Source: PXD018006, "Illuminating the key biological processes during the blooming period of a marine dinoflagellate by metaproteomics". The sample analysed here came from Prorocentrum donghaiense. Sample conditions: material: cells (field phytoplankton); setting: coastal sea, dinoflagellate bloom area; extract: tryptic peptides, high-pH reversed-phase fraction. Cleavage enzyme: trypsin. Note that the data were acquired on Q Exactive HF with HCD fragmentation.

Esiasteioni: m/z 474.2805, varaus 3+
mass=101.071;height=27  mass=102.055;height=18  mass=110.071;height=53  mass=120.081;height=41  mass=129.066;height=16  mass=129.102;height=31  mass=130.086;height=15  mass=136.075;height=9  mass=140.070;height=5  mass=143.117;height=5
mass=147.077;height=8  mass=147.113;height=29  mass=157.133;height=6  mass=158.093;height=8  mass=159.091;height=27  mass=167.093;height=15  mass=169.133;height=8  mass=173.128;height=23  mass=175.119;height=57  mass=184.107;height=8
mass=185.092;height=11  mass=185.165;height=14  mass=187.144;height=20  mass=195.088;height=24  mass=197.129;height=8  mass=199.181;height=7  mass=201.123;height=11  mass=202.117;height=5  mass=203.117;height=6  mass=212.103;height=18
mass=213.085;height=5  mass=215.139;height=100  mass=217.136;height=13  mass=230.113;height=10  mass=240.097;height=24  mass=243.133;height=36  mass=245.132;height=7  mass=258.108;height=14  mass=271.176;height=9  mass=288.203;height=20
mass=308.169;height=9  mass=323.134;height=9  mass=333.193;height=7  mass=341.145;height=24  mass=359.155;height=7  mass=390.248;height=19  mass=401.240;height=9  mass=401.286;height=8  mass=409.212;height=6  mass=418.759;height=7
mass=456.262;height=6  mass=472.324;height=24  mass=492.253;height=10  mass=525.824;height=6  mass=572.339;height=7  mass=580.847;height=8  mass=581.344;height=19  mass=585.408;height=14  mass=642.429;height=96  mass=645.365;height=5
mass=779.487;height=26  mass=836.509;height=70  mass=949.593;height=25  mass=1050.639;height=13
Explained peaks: y1 +R (175.119); y2 +L (288.203); y3 +I (401.286); y4 +A (472.324); y5 +L (585.408); y6 +G (642.429); y7 +H (779.487); y7 2+ (390.248); y8 +G (836.509); y8 2+ (418.759); y9 +I (949.593); y10 +T (1050.639); y10 2+ (525.824); b2 +IE (243.133); y1-NH3 (158.093); y2-NH3 (271.176); y11-H2O 2+ (580.847); y11-NH3 2+ (581.344); y12-H2O 2+ (645.365); a2 (215.139); int. GH-CO (167.093); int. GH (195.088); int. QT-CO (202.117); int. QT-H2O (212.103); int. QT (230.113); int. EQ-H2O (240.097); int. EQ (258.108); int. IGH (308.169); int. EQT-H2O (341.145); int. EQT (359.155); imm. Q (101.071); imm. E (102.055); imm. H (110.071)
Peptide candidates:
  IEQTIGHGLAILR | 0.50
  IEQTLGHGLAILR | 0.50
Mass alone cannot separate the I and L versions.